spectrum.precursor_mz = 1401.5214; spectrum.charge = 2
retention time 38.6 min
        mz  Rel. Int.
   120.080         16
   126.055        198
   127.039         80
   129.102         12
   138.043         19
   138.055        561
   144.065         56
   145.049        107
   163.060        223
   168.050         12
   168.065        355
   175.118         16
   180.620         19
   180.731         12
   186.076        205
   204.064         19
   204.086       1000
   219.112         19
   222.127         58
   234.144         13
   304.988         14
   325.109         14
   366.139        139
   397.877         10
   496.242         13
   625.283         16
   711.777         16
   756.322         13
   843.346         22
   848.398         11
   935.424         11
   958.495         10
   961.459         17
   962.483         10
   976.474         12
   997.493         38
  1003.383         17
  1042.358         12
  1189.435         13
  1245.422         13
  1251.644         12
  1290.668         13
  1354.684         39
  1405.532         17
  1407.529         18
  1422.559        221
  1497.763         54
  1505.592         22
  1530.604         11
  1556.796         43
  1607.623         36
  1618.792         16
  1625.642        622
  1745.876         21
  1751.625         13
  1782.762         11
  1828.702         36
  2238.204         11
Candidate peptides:
1. AFSN(HexNAc2Hex6)C(cam)SMEDFSK as its M+1 isotope - 0.90
Mods: an N-glycan of composition HexNAc2Hex6 on N4 and carbamidomethylation on C5; Theoretical neutral mass: 2800.0348 Da; Source protein: Disintegrin and metalloproteinase domain-containing protein 2 (Adam2, Q60718); Location: 356-367; Protein's organism: Mus musculus; Measured neutral mass: 2801.028 Da (M+1 peak); Order not shown by the fragments: A1-F2, S3-N4, S11-K12
Labelled peaks: 120.08 = immonium F | 129.10 = y1-H2O | 138.06 = HexNAc fragment oxonium | 144.07 = HexNAc fragment oxonium | 168.07 = HexNAc-2H2O oxonium | 186.08 = HexNAc-H2O oxonium | 204.09 = HexNAc oxonium | 219.11 = b2 | 234.14 = y2 | 366.14 = HexHexNAc oxonium | 496.24 = y4 | 625.28 = y5 | 711.78 = Y0 2+ | 756.32 = y6 | 843.35 = y7 | 1003.38 = y8 | 1042.36 = b9 | 1189.44 = b10 | 1422.56 = Y0 | 1625.64 = Y1 | 1828.70 = Y2

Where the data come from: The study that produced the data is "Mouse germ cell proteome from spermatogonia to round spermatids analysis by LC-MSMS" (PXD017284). Species sampled: Mus musculus. Conditions of this sample: material: male germ cells; time: round spermatids; fraction: fraction 1. The digest was prepared with trypsin. MS2 spectra: HCD, acquired on Q Exactive HF.